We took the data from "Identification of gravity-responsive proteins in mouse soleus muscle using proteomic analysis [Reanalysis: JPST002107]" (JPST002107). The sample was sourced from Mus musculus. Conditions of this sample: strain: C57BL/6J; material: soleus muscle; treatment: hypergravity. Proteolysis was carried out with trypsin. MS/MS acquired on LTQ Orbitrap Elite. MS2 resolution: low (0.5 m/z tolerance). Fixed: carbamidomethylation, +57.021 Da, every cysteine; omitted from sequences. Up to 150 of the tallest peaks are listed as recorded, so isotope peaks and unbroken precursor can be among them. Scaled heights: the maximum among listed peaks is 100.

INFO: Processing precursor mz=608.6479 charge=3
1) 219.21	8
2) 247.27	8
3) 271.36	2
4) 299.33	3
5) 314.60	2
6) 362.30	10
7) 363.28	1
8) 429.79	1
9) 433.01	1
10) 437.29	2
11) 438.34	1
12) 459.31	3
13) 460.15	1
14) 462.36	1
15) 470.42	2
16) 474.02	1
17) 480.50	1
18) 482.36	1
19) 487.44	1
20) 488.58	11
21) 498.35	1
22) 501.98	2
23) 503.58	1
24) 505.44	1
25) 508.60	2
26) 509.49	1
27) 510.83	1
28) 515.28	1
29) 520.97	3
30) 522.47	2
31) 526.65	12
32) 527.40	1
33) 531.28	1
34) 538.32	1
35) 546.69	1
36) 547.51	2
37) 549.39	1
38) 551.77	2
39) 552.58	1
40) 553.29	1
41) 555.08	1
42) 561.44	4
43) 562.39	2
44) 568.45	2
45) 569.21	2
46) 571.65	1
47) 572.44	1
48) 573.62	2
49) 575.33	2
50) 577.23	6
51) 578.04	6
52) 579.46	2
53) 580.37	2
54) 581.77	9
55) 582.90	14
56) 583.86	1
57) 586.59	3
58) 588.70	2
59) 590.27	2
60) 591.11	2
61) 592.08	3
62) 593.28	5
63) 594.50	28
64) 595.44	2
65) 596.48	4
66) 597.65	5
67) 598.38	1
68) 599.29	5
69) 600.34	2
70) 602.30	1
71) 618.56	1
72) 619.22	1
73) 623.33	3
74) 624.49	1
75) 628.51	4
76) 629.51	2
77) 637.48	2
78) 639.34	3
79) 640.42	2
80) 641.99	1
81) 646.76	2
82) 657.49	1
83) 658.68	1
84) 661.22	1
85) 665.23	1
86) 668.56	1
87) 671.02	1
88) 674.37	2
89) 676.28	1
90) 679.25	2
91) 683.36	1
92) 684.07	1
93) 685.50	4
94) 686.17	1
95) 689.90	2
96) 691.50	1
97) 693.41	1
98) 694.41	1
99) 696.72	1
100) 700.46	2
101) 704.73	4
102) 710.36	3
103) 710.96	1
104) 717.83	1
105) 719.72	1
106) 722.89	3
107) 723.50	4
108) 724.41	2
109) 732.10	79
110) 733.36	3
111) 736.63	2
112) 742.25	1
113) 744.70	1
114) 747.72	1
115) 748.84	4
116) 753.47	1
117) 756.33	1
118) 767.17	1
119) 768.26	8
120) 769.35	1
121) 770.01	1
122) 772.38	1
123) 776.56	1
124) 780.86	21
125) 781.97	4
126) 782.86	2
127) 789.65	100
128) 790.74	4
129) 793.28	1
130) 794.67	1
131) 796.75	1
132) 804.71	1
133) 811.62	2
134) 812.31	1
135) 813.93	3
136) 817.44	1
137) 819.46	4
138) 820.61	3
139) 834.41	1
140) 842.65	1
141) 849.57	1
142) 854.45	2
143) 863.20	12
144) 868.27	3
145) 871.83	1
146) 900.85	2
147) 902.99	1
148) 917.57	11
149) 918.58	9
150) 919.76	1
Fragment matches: y3 +YVR 437.29 | y5 +AD 623.33 | y9²⁺ 526.65 | y13²⁺ 732.10 | y13³⁺ 488.58 | y14²⁺ +D 789.65 | y15²⁺ +F 863.20 | b2 +VF 247.27 | b3 +D 362.30 | b9 917.57 | y10-H2O²⁺ or y10-NH3²⁺ 581.77 | y14-H2O²⁺ or y14-NH3²⁺ 780.86 | b3 iso1 363.28 | y5 iso1 624.49
Best hit: VFDPEGKGSLK[Carbamyl]ADYVR
Conf.: 40%
Other contenders: VFDPEGK[Carbamyl]GSLKADYVR (40%); something unlisted (20%)
The doubt is over which residue is modified.
Observed mass: 1822.922 Da